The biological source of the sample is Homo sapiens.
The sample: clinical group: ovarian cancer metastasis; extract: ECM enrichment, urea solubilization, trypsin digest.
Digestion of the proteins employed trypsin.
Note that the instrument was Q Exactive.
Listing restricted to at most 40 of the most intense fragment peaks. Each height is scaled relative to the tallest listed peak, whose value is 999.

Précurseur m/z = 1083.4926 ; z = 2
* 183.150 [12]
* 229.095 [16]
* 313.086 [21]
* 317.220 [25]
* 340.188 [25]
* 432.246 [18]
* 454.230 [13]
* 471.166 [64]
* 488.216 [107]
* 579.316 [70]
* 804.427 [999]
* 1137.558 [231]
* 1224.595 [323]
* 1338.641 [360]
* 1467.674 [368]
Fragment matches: 317.220 is y3 +GLK; 432.246 is y4 +D; 579.316 is y5 +F; 804.427 is y8 +PGA; 1137.558 is y11 +GFE; 1224.595 is y12 +S; 1338.641 is y13 +N; 1467.674 is y14 +E; 471.166 is b5-18; 229.095 is internal-GGN; 340.188 is internal-PLE; 454.230 is internal-NPLE; 488.216 is internal-PGAFD
Candidate sequences:
* EMGGNPLENSGFEPGAFDGLK	90%
Mods: none
Formula: C94H140N24O33S
Calculated monoisotopic mass: 2164.9735 Da
Precursor error: -1.3 ppm
Intensity explained: 99%
Bonds covered: 8 of 20
Protein match: Biglycan (BGN, P21810)
Location: 189-209
Neutral mass: 2164.971 Da